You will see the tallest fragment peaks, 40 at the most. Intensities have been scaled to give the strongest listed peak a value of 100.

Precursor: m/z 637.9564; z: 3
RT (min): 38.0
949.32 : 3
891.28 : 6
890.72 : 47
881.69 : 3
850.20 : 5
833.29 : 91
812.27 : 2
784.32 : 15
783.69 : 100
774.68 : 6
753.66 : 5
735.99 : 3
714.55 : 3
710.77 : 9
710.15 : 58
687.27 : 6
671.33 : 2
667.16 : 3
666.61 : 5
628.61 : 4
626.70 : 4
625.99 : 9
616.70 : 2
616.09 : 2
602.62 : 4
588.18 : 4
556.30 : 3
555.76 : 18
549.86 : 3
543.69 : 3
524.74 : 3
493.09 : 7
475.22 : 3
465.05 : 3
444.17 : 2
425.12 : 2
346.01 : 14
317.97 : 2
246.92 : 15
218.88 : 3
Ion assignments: 444.17 = y4, 812.27 = y8, 710.15 = y13^2, 784.32 = y14^2, 833.29 = y15^2, 555.76 = y15^3, 890.72 = y16^2, 246.92 = b2, 346.01 = b3, 493.09 = b4, 218.88 = a2, 317.97 = a3
Leading candidate: MDVFSQNMFCAGHPSLK
Posterior probability: 0.99
Mods: none
Elemental formula: C83H126N22O24S3
Matched intensity: 57%
Bonds covered: 6 of 16
Species: Homo sapiens
Measured neutral mass: 1910.847 Da
Order not fixed by the main ion series: S5-F9, C10-H13, P14-K17

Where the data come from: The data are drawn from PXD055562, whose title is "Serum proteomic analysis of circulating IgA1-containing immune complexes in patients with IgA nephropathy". This sample is of Homo sapiens origin. Digestion enzyme: trypsin. Mass spectrometer: LTQ Orbitrap Velos. Fragment m/z values are accurate only to about 0.5.